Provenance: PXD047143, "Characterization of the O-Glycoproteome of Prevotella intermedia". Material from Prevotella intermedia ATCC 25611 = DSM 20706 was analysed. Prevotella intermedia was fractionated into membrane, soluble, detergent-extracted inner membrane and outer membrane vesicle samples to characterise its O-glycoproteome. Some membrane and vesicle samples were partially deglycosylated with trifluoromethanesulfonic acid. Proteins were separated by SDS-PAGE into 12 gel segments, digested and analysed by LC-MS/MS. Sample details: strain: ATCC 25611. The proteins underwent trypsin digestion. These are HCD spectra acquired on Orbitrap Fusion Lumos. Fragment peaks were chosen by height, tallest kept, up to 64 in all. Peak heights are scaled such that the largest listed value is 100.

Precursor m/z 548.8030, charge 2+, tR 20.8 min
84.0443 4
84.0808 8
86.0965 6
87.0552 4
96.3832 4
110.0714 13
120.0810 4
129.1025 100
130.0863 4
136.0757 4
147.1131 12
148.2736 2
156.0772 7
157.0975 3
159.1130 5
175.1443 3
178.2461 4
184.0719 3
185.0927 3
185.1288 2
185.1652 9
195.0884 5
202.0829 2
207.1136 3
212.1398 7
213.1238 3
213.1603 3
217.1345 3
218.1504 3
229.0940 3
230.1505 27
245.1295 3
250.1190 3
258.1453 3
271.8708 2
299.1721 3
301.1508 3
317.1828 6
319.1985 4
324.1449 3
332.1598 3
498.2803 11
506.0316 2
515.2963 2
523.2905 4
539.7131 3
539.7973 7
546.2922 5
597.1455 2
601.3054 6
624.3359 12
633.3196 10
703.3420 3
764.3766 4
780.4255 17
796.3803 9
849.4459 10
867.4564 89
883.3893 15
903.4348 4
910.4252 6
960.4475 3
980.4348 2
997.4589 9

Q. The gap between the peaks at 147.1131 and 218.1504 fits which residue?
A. They sit 71.0373 apart, and that matches alanine (A) (residue mass 71.0371).

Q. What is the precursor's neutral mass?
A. It is 1095.591 Da, since (m/z − 1.00728) × 2 gives that value.

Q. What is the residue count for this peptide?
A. 11 residues long.

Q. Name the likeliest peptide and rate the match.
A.
1) TKSGVTGFTAK (99%)

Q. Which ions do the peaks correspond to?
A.
147.11 y1
218.15 y2
319.20 y3
523.29 y5
624.34 y6
780.43 y8
867.46 y9
498.28 y10²⁺
230.15 b2
317.18 b3
129.10 y1-H2O
130.09 y1-NH3
849.45 y9-H2O
212.14 b2-H2O
213.12 b2-NH3
299.17 b3-H2O
539.80 p-H2O²⁺
157.10 int. GV
258.15 int. GVT
84.08 imm. K-NH3
120.08 imm. F

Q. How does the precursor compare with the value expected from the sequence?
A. Since the calculated m/z is 548.8035, the error works out to -0.9 ppm.